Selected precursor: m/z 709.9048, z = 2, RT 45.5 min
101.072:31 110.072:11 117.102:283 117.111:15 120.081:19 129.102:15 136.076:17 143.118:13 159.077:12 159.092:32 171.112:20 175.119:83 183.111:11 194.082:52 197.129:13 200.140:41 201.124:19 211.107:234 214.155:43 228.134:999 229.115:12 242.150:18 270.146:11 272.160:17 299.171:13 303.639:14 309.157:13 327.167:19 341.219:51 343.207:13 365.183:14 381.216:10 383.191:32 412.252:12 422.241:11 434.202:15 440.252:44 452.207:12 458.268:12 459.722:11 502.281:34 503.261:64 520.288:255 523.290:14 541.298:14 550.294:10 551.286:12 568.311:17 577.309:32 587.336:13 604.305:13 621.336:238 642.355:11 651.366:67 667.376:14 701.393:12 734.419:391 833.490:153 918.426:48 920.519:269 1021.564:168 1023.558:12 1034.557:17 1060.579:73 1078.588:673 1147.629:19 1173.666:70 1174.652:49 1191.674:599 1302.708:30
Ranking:
* VQIGTSVLTPTFR (99%)
Share of listed intensity explained: 84%
Cleavages seen: 9 of 12
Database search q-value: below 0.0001
Protein match: F420-dependent glucose-6-phosphate dehydrogenase (fgd, A0A9R0NWI9)
Species: Amycolatopsis mediterranei
Order not fixed by the main ion series: V1-Q2, P10-F12
Identified fragments:
175.119 y1
520.288 y4
621.336 y5
734.419 y6
833.490 y7
920.519 y8
1021.564 y9
1078.588 y10
1191.674 y11
228.134 b2
341.219 b3
502.281 y4-H2O
503.261 y4-NH3
604.305 y5-NH3
1060.579 y10-H2O
1173.666 y11-H2O
1174.652 y11-NH3
587.336 y11-H2O^2+
1302.708 y12-NH3
651.366 y12-H2O^2+
211.107 b2-NH3
381.216 b4-NH3
568.311 b6-H2O
667.376 b7-H2O
200.140 a2
701.393 p-NH3^2+
143.118 int IG-CO
159.077 int GT
171.112 int IG
214.155 int QI-CO
242.150 int QI
272.160 int IGT
299.171 int QIG
101.072 Q immonium
120.081 F immonium

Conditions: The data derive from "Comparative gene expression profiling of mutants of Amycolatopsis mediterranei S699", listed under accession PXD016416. The origin of the sample is Amycolatopsis mediterranei S699. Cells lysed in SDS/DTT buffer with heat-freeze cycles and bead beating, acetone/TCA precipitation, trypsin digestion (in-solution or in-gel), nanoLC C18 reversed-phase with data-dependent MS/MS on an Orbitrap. Experimental condition: material: cells. The peptides result from digestion with trypsin. The mass spectrometer was Q Exactive.